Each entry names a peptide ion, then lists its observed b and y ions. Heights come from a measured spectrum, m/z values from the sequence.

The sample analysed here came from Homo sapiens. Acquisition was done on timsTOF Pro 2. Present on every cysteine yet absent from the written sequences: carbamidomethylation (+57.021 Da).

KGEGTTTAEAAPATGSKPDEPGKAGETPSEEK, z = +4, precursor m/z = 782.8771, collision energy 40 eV
438.209=52.8% b9²⁺; 509.246=95.3% b11²⁺; 615.304=8.5% y12²⁺; 690.330=55.7% y6; 746.368=17.0% b8; 875.411=46.2% b9; 876.395=32.1% y8; 946.448=40.6% b10;
947.432=58.5% y9; 1017.485=50.0% b11; 1056.508=65.1% y21²⁺; 1092.027=100.0% y22²⁺; 1407.667=8.5% y29²⁺

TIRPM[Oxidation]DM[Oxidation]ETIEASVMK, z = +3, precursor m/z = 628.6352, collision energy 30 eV
278.153=36.4% y2; 371.240=66.4% b3; 377.222=58.2% y3; 464.254=36.4% y4; 503.720=99.1% b8²⁺; 535.291=66.4% y5; 554.244=74.6% b9²⁺; 610.786=66.4% b10²⁺;
615.328=75.4% b5; 664.333=76.4% y6; 757.333=60.0% y13²⁺; 777.417=100.0% y7; 835.383=76.4% y14²⁺; 878.465=76.4% y8; 1006.433=39.1% b8; 1007.508=32.7% y9;
1107.481=28.2% b9; 1269.570=26.4% y11

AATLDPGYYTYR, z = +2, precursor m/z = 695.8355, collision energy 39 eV
338.182=27.9% y2; 472.240=24.7% b5; 602.293=35.4% y4; 822.378=15.9% y6; 919.431=100.0% y7; 1034.458=17.2% y8; 1147.542=7.1% y9; 1248.589=18.2% y10

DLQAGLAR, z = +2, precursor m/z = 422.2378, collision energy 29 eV
246.156=26.2% y2; 357.177=6.9% b3; 359.240=21.8% y3; 416.262=37.8% y4; 487.299=91.5% y5; 598.320=23.5% b6; 615.357=100.0% y6; 669.357=36.7% b7

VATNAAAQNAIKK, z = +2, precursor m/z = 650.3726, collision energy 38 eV
272.160=100.0% b3; 388.292=32.2% y3; 457.241=50.0% b5; 573.372=90.0% y5; 701.430=58.9% y6; 772.468=56.7% y7; 843.505=77.8% y8; 912.453=26.7% b10;
914.542=56.7% y9; 1028.585=52.2% y10; 1129.632=73.3% y11; 1200.670=74.5% y12

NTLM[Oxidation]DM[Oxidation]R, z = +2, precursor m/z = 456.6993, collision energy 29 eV
322.154=50.9% y2; 329.182=40.2% b3; 437.181=24.3% y3; 584.217=100.0% y4; 591.244=29.6% b5; 697.301=42.6% y5; 738.280=33.1% b6; 798.348=25.4% y6

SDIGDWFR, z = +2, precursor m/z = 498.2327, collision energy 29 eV
203.066=70.5% b2; 316.150=69.2% b3; 488.199=5.7% b5; 508.267=63.5% y3; 623.294=44.7% y4; 674.278=45.3% b6; 680.315=100.0% y5; 793.399=56.0% y6;
908.426=14.5% y7

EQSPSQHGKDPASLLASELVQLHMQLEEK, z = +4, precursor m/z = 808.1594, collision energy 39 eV
684.371=100.0% y11²⁺; 777.381=14.1% y6; 827.927=40.8% y14²⁺; 884.469=56.0% y15²⁺; 914.440=37.7% y7; 979.459=57.6% b9; 1020.046=41.4% y18²⁺; 1068.572=56.0% y19²⁺;
1094.486=23.6% b10; 1155.583=26.2% y9

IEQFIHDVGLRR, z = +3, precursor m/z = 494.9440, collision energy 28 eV
300.701=61.0% y5²⁺; 358.214=57.1% y6²⁺; 371.193=59.9% b3; 426.744=65.9% y7²⁺; 483.286=100.0% y8²⁺; 556.820=44.5% y9²⁺; 600.394=35.7% y5; 620.849=82.4% y10²⁺;
631.345=53.9% b5; 685.370=84.1% y11²⁺; 715.421=16.5% y6; 768.404=50.5% b6; 852.480=25.3% y7; 883.431=31.9% b7; 1112.632=28.6% y9

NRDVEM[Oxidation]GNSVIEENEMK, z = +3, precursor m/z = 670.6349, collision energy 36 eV
271.151=75.7% b2; 381.166=63.6% b6²⁺; 386.178=46.4% b3; 446.708=83.6% y7²⁺; 485.247=55.7% b4; 496.242=75.7% y8²⁺; 510.214=94.3% b9²⁺; 521.239=18.6% y4;
614.289=62.8% b5; 616.290=7.9% b11²⁺; 650.281=100.0% y5; 745.333=35.7% b13²⁺; 761.325=74.3% b6; 763.329=57.1% y13²⁺; 779.324=56.4% y6; 802.354=7.9% b14²⁺;
818.346=81.4% b7; 892.408=65.7% y7; 932.389=26.4% b8; 932.396=40.0% b16²⁺; 991.477=48.6% y8; 1019.421=62.2% b9; 1078.509=25.0% y9; 1118.490=40.0% b10;
1192.551=35.7% y10; 1231.574=14.3% b11

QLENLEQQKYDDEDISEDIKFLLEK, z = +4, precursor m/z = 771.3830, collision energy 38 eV
242.150=32.9% b2; 276.155=67.8% y2; 371.193=20.8% b3; 445.789=73.1% y7²⁺; 485.235=91.9% b4; 502.324=37.6% y4; 503.303=45.6% y8²⁺; 556.291=48.3% b9²⁺;
567.824=36.2% y9²⁺; 598.320=57.7% b5; 611.340=44.3% y10²⁺; 649.392=14.8% y5; 667.882=68.5% y11²⁺; 725.395=64.5% y12²⁺; 727.362=22.1% b6; 777.487=51.0% y6;
847.430=42.3% y14²⁺; 855.421=6.0% b7; 874.884=54.3% b14²⁺; 890.571=42.9% y7; 904.944=100.0% y15²⁺; 986.475=39.6% y16²⁺; 1005.598=32.2% y8; 1050.523=36.9% y17²⁺;
1111.574=30.2% b9; 1114.552=65.1% y18²⁺; 1134.641=42.9% y9; 1221.672=47.7% y10; 1334.757=36.9% y11; 1356.666=40.3% y22²⁺; 1404.185=49.0% b23²⁺; 1449.784=18.8% y12;
1468.706=20.8% b24²⁺; 1578.826=17.4% y13

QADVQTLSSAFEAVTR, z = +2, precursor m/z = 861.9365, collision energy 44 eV
375.235=62.0% y3; 414.198=36.3% b4; 542.257=46.9% b5; 575.315=52.2% y5; 643.305=45.1% b6; 722.383=57.5% y6; 756.389=50.4% b7; 793.420=90.3% y7;
880.452=30.1% y8; 967.484=100.0% y9; 1001.490=40.7% b10; 1080.568=21.2% y10; 1148.558=24.8% b11; 1181.616=65.5% y11; 1277.601=31.0% b12; 1523.770=40.7% y14

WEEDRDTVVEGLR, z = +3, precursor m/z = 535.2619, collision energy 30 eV
316.129=46.6% b2; 345.224=48.0% y3; 474.267=5.4% y4; 522.793=26.0% y9²⁺; 573.336=64.6% y5; 580.307=61.9% y10²⁺; 630.281=44.4% b10²⁺; 644.828=70.0% y11²⁺;
672.404=18.4% y6; 709.350=100.0% y12²⁺; 716.300=32.3% b5; 773.452=32.3% y7; 932.374=31.4% b7; 1031.443=29.2% b8; 1130.511=22.0% b9